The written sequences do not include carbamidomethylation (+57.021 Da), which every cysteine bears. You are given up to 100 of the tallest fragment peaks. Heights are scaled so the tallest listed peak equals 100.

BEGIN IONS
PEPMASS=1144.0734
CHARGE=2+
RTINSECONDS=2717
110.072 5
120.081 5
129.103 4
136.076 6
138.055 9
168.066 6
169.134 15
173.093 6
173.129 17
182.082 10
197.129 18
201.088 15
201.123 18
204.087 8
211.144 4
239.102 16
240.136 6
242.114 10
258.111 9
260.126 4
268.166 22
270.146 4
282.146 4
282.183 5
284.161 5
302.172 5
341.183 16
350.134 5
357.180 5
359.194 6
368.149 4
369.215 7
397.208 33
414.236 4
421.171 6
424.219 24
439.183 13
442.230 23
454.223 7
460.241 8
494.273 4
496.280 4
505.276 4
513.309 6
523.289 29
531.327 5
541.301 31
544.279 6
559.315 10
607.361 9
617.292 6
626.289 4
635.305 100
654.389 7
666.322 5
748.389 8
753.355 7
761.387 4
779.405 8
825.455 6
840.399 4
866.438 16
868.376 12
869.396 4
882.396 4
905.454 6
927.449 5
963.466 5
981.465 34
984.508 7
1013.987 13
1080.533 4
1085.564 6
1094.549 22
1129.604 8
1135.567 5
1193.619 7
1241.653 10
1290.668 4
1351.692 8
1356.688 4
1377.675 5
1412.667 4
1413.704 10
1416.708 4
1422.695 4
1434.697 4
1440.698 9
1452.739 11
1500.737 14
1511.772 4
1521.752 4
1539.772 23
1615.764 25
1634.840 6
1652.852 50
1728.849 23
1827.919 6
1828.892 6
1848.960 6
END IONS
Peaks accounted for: 182.082: y1, 239.102: y2, 368.149: y3, 439.183: y4, 635.305: y6, 748.389: y7, 984.508: y9, 1085.564: y10, 1241.653: y12, 1356.688: y13, 1413.704: y14, 1500.737: y15, 1615.764: y16, 1728.849: y17, 1827.919: y18, 201.123: b2, 302.172: b3, 359.194: b4, 460.241: b5, 559.315: b6, 1440.698: b15, 1539.772: b16, 1652.852: b17, 1848.960: b19, 350.134: y3-H2O, 421.171: y4-H2O, 617.292: y6-H2O, 905.454: y18-H2O++, 284.161: b3-H2O, 341.183: b4-H2O, 442.230: b5-H2O, 541.301: b6-H2O, 654.389: b7-H2O, 1422.695: b15-H2O, 1521.752: b16-H2O, 761.387: b16-H2O++, 1634.840: b17-H2O, 173.129: a2, 1511.772: a16, 1135.567: precursor-NH3++, 169.134: PV-CO internal, 173.093: AE-CO internal, 197.129: PV internal, 201.088: AE internal, 211.144: IP internal, 242.114: TGT-H2O internal, 258.111: AEG internal, 260.126: TGT internal, 268.166: PVA internal, 357.180: VAEG internal, 397.208: PVAE internal, 110.072: imm. H, 136.076: imm. Y
ID: SLTGTVIDSGDGVTHVIPVAEGY
Confidence: 0.99
Close rivals: nothing close
Modified residues: none | Chemical formula: C100H159N25O36 | Precursor error: -2.5 ppm | Matched intensity: 65% | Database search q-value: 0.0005 | Source protein: Actin-related protein 3 (ARP3, P47117) | Order taken from the database: S1-L2, G12-V13, P18-V19

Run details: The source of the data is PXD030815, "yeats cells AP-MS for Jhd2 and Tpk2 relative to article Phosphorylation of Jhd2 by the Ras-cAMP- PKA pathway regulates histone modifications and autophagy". This one is from Saccharomyces cerevisiae. The sample: material: affinity-purified protein complexes from cell lysate; medium: YPD rich medium; time: grown to OD600 1.0; extract: anti-FLAG or IgG bead affinity purification, on-bead trypsin digest. Proteins were digested with trypsin. Run on Q Exactive HF, fragmented with HCD.